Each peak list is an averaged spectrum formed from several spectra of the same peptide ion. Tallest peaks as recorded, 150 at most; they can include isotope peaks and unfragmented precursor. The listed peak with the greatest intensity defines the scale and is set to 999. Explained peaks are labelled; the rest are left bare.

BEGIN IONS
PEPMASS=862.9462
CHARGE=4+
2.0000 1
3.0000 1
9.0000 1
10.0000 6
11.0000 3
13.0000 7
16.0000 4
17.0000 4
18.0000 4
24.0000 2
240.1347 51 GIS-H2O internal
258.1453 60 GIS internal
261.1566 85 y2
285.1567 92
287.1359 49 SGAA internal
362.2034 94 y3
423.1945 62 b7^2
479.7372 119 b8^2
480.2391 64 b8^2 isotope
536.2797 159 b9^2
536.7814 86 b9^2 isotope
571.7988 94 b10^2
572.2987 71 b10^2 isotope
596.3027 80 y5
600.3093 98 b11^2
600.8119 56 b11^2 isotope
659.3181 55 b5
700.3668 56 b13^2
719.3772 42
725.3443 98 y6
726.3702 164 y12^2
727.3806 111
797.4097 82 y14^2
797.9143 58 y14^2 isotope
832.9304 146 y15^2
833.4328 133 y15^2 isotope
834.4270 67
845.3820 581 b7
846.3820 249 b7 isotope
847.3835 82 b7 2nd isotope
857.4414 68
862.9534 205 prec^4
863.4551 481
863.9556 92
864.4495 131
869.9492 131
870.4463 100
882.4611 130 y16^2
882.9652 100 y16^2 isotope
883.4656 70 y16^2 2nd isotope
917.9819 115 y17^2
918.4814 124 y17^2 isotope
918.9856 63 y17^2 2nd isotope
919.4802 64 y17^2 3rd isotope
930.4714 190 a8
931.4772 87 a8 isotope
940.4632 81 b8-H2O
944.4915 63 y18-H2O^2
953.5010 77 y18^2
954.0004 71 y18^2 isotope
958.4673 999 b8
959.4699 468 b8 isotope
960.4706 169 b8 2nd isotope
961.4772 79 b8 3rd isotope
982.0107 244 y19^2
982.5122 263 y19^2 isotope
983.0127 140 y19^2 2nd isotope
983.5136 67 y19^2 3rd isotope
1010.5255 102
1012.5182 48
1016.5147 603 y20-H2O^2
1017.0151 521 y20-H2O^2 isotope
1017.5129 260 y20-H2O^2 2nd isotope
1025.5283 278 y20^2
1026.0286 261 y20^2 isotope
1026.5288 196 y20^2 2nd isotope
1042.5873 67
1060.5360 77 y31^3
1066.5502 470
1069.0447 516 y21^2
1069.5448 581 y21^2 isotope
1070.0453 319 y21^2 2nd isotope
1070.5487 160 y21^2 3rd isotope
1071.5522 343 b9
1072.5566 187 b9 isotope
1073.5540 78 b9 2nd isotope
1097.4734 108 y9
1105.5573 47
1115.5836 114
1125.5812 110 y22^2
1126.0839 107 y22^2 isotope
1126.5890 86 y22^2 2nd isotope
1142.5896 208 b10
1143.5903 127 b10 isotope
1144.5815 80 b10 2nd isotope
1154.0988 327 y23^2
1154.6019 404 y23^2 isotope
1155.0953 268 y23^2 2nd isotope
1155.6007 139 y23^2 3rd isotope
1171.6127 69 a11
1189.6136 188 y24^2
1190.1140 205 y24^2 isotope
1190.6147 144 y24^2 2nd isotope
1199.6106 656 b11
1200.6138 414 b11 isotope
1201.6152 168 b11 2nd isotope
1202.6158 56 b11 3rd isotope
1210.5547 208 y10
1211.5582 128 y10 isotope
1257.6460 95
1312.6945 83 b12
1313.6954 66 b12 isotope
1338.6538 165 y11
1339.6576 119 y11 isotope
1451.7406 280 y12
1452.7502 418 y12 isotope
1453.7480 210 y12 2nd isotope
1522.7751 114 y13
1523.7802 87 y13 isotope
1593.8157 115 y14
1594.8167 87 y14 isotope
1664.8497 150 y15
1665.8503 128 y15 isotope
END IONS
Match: RLMEEEGILAGISSGAAVAAALKLQEDESFTNK
Confidence: 99%
Organism: Escherichia coli; Order not fixed by the main ion series: R1-L2, M3-E5, E6-G7, Q25-D27, S29-F30, N32-K33

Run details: This one is from Escherichia coli. Note that fragmentation was by HCD.